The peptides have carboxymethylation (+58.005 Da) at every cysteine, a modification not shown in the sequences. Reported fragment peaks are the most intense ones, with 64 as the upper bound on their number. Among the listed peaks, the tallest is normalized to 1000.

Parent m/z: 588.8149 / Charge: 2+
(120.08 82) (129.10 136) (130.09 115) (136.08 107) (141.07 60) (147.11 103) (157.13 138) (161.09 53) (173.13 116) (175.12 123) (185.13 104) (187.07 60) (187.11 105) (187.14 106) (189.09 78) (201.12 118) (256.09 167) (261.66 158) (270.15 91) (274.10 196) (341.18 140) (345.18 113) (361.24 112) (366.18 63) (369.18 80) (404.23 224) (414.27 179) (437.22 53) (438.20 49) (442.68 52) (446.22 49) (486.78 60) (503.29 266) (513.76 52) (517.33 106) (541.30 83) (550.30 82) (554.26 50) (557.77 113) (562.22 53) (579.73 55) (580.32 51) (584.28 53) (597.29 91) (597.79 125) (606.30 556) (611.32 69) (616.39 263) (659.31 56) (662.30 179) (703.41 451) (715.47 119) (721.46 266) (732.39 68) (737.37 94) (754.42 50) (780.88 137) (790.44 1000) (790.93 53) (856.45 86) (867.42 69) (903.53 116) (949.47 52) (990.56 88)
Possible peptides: {"ADSLSSLVTQR": "99%"}
PTMs: none; Formula: C48H85N15O19; Monoisotopic mass: 1175.6146 Da; Mass error: +0.5 ppm; Matched intensity: 35%; Cleavages seen: 7 of 10; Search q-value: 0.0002; Observed mass: 1175.615 Da; Order not fixed by the main ion series: A1-D2, S6-L7, T9-Q10
Fragment matches: 175.12 = y1; 187.07 = b2; 256.09 = b3-H2O; 274.10 = b3; 369.18 = b4-H2O; 404.23 = y3; 486.78 = y9-H2O++; 503.29 = y4; 703.41 = y6; 790.44 = y7; 856.45 = b9-H2O; 903.53 = y8; 990.56 = y9

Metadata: Origin (species): Sus scrofa. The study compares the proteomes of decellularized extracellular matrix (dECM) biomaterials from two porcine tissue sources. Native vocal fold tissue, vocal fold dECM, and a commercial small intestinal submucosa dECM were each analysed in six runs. Conditions of this sample: material: vocal fold; treatment: decellularized. Cleavage enzyme: trypsin. Instrument = Orbitrap Fusion.